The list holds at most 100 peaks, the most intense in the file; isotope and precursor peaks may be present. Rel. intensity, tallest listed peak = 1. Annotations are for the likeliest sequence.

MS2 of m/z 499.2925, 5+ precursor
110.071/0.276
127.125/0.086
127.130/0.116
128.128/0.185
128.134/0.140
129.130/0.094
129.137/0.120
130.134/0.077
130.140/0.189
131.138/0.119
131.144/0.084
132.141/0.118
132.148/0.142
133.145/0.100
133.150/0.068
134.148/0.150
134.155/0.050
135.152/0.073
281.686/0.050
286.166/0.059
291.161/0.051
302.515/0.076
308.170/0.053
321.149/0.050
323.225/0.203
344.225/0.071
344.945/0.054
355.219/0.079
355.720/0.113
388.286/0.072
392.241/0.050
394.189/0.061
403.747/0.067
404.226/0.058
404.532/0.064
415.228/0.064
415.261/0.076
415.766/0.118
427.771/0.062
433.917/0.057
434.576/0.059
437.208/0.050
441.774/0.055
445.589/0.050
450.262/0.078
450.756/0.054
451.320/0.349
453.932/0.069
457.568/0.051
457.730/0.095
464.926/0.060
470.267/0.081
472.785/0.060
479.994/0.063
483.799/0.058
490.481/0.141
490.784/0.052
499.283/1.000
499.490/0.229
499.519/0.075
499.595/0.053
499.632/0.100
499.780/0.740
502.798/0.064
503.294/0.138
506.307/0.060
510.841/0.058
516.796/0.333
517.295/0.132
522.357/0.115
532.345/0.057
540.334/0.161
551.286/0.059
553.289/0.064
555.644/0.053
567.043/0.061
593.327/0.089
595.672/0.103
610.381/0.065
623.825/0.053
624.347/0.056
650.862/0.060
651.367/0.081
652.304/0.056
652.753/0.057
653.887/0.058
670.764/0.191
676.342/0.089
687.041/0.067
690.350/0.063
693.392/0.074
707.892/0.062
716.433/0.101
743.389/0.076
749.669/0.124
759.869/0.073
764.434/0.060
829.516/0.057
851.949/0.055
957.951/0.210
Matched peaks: 451.32 [y1+], 522.36 [y2+], 716.43 [y4+], 829.52 [y5+], 415.26 [y5++], 483.80 [y6++], 540.33 [y7++], 281.69 [b2++], 355.22 [b3++], 403.75 [b4++], 516.80 [b6++], 650.86 [b9++], 308.17 [internal HIG], 110.07 [Imm-H], 127.13 [reporter ion], 127.13 [reporter ion], 128.13 [reporter ion], 128.13 [reporter ion], 129.13 [reporter ion], 129.14 [reporter ion], 130.13 [reporter ion], 130.14 [reporter ion], 131.14 [reporter ion], 131.14 [reporter ion], 132.14 [reporter ion], 132.15 [reporter ion], 133.15 [reporter ion], 133.15 [reporter ion], 134.15 [reporter ion], 134.16 [reporter ion], 135.15 [reporter ion], 517.30 [b6++ iso1], 651.37 [b9++ iso1]
Assignment: [TMTpro]-TRFPPEPNGILHIGHAK[TMTpro]
Assignment confidence: firm, 99%
Chemical formula: C102[13C]14H184N28[15N]4O28
Theoretical neutral mass: 2491.4309 Da
Precursor mass error: -1.9 ppm
Backbone bonds with an ion: 11 of 16
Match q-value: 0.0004
Protein match: Glutamine--tRNA ligase (QARS1, P47897)
Position in protein: 266-282
Residues the ladder does not order: T1-R2, P5-E6, P7-G9, G14-H15

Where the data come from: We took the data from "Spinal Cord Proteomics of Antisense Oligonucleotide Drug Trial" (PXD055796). Species of origin: Homo sapiens. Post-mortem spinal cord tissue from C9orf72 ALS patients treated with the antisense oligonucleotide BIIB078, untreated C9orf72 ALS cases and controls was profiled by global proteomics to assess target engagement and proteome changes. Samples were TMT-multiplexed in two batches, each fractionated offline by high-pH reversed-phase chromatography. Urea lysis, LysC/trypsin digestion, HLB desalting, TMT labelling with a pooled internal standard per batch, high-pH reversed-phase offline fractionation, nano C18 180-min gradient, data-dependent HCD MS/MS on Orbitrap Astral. Recorded for this sample: run type: fraction series; material: spinal cord tissue; extract: high-pH reversed-phase peptide fraction; fraction: 23. Digestion of the proteins employed trypsin. Acquisition: HCD on Orbitrap Astral.